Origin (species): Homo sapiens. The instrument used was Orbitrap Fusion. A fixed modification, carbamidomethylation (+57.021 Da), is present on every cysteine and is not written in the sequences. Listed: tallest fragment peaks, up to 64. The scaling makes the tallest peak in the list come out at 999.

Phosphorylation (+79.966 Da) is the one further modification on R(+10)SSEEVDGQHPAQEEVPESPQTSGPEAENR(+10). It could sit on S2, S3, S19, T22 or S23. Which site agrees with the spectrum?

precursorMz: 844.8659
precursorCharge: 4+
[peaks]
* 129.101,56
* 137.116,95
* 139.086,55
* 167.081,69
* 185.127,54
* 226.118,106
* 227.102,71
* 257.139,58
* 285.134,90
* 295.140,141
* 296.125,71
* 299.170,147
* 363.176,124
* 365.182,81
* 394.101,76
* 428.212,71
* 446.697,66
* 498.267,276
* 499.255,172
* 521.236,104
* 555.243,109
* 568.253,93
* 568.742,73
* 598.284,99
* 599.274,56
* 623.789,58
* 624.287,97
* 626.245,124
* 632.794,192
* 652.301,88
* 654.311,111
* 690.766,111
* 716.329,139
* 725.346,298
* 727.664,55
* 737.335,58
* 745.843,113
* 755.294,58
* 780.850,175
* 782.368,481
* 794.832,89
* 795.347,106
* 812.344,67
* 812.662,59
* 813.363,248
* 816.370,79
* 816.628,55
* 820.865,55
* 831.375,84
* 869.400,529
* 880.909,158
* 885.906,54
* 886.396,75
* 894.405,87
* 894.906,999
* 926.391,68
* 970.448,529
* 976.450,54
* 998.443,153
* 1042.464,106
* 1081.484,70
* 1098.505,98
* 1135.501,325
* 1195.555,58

Modified at S19: R(+10)SSEEVDGQHPAQEEVPES(ph)PQTSGPEAENR(+10). With the modification on S19 there is a fit to y11 2+ at 598.284, y9 at 970.448 and y10 at 1098.505; with it on T22 there is not. S19 accounts for y11 2+ at 598.284, y8 at 869.400 and y9 at 970.448, which S23 cannot do. Ion(s) b7 at 813.363, b16 2+ at 894.906 and b10 at 1135.501: match for S19, no match for S3.

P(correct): 0.99
Ion assignments: 894.906 = b16 2+, 970.448 = y9, 869.400 = y8, 782.368 = y7, 1135.501 = b10, 725.346 = y6, 813.363 = b7, 632.794 = y12-H3PO4 2+, 780.850 = b14 2+, 499.255 = y4, 998.443 = b9, 299.170 = y2, 716.329 = b13 2+, 363.176 = y6 2+, 745.843 = y14-H3PO4 2+, 654.311 = int PAQEEV, 555.243 = int PAQEE, 226.118 = int PQ, 1042.464 = b19-H3PO4 2+, 795.347 = b7-H2O, 598.284 = y11 2+, 1098.505 = y10, 568.253 = b10 2+, 794.832 = y14 2+, 652.301 = b12 2+, 394.101 = int PES(ph), 886.396 = b16-NH3 2+, 428.212 = y3, 227.102 = b4-NH3 2+, 1081.484 = y10-NH3, 1195.555 = y11, 185.127 = y1, 885.906 = b16-H2O 2+